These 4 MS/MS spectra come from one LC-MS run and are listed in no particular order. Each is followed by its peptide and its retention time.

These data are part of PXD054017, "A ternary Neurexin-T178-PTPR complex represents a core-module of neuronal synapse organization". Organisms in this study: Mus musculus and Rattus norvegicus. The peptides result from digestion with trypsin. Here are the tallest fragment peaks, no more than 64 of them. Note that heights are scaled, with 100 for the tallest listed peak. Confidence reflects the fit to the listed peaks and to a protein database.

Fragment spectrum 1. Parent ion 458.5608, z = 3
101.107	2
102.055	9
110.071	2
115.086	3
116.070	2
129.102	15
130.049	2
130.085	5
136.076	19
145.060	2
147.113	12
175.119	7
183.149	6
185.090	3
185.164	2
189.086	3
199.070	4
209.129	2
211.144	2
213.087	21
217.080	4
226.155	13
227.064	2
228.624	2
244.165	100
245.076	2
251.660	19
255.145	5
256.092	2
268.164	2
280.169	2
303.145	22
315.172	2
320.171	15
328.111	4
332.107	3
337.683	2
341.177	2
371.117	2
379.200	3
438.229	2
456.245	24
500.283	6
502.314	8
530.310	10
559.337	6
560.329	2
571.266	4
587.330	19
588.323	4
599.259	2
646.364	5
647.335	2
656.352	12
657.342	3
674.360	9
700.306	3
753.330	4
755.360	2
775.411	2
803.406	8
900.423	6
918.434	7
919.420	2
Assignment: YRPLGSEDPDPK
How sure: confident, 99%
Runners-up: none in contention
What each peak is: [(244.165, "y2"), (456.245, "y4"), (303.145, "b2-17"), (213.087, "DP internal"), (587.330, "b5"), (136.076, "Y immonium"), (320.171, "b2"), (129.102, "y1-18"), (226.155, "y2-18"), (147.113, "y1"), (656.352, "b6-18"), (530.310, "b4"), (102.055, "E immonium"), (674.360, "b6"), (803.406, "b7"), (502.314, "a4"), (918.434, "b8"), (900.423, "b8-18"), (183.149, "PL-28 internal"), (559.337, "a5"), (646.364, "a6"), (130.085, "y1-17"), (328.111, "DPD internal"), (571.266, "y5"), (199.070, "SE-18 internal"), (217.080, "SE internal"), (332.107, "SED internal"), (657.342, "b6-17"), (700.306, "y6"), (185.090, "DP-28 internal"), (189.086, "SE-28 internal"), (145.060, "GS internal"), (228.624, "y4^2+"), (438.229, "y4-18"), (101.107, "K immonium"), (341.177, "y3-18"), (268.164, "PLG internal"), (227.064, "ED-18 internal"), (337.683, "b6^2+"), (211.144, "PL internal"), (775.411, "a7"), (245.076, "ED internal")]
Retention time: 28.1 min

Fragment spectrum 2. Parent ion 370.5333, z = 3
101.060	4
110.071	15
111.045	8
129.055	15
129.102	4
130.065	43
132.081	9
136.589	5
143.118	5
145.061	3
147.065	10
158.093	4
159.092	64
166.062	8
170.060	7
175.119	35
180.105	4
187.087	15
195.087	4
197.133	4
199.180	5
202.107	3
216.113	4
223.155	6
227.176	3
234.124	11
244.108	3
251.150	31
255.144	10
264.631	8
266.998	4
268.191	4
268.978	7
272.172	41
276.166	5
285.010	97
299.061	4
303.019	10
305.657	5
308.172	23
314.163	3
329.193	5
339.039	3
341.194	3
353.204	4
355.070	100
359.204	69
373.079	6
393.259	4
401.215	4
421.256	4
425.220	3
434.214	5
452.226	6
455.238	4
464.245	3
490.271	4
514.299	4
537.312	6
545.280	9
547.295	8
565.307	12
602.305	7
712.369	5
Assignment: LHGISGWSPR
How sure: confident, 99%
Runners-up: none in contention
What each peak is: [(359.204, "y3"), (159.092, "W immonium"), (272.172, "y2"), (175.119, "y1"), (251.150, "b2"), (308.172, "b3"), (110.071, "H immonium"), (565.307, "b6"), (255.144, "y2-17"), (545.280, "y4"), (264.631, "y4-17^2+"), (547.295, "b6-18"), (602.305, "y5"), (223.155, "a2"), (537.312, "a6"), (136.589, "y2^2+"), (393.259, "a4"), (216.113, "GW-28 internal"), (180.105, "y3^2+"), (195.087, "HG internal"), (158.093, "y1-17"), (421.256, "b4"), (244.108, "GW internal"), (341.194, "y3-18"), (145.061, "SG internal")]
Retention time: 39.2 min

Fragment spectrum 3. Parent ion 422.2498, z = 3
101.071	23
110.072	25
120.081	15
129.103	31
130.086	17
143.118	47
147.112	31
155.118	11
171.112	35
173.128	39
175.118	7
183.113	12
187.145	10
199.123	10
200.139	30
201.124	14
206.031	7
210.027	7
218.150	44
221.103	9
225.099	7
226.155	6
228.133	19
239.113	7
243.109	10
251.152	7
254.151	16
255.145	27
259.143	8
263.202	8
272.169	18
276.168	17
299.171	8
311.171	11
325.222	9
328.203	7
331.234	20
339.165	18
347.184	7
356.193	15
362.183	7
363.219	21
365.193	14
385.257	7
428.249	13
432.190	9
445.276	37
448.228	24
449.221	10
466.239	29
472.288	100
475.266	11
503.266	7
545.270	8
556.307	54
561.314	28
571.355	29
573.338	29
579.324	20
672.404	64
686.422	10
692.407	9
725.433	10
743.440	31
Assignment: NIHTLLQNLAK
How sure: confident, 99%
Runners-up: none in contention
What each peak is: [(556.307, "y5-17"), (218.150, "y2"), (445.276, "y4"), (147.112, "y1"), (129.103, "y1-18"), (200.139, "a2"), (466.239, "b4"), (573.338, "y5"), (561.314, "b5-18"), (110.072, "H immonium"), (448.228, "b4-18"), (101.071, "Q immonium"), (579.324, "b5"), (331.234, "y3"), (228.133, "b2"), (130.086, "y1-17"), (356.193, "LQN internal"), (201.124, "y2-17"), (365.193, "b3"), (428.249, "y4-17"), (449.221, "b4-17"), (686.422, "y6"), (692.407, "b6"), (299.171, "NLA internal"), (347.184, "b3-18")]
Likely interfering peptide: VATVSLPR [z=2] - b2 171.112, y1 175.118, y2 272.169, y3 385.257, y4 472.288, y5 571.355, y6 672.404, y7 743.440
Retention time: 54.4 min

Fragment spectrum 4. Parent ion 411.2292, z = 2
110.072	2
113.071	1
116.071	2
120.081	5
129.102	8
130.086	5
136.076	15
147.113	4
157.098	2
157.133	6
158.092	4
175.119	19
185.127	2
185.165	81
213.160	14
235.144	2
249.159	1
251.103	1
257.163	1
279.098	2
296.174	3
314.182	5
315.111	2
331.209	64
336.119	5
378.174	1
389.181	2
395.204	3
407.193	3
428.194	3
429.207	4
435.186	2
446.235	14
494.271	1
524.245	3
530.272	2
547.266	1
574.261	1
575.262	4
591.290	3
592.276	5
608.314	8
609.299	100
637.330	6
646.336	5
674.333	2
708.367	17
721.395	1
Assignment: LVYDGVR
How sure: confident, 99%
Runners-up: none in contention
What each peak is: [(609.299, "y5"), (185.165, "a2"), (331.209, "y3"), (175.119, "y1"), (708.367, "y6"), (136.076, "Y immonium"), (446.235, "y4"), (213.160, "b2"), (129.102, "GV-28 internal"), (592.276, "y5-17"), (336.119, "YDG internal"), (314.182, "y3-17"), (158.092, "y1-17"), (429.207, "y4-17"), (591.290, "y5-18"), (435.186, "VYDG internal"), (279.098, "YD internal"), (157.098, "GV internal"), (257.163, "y2-17"), (251.103, "YD-28 internal")]
Retention time: 32.7 min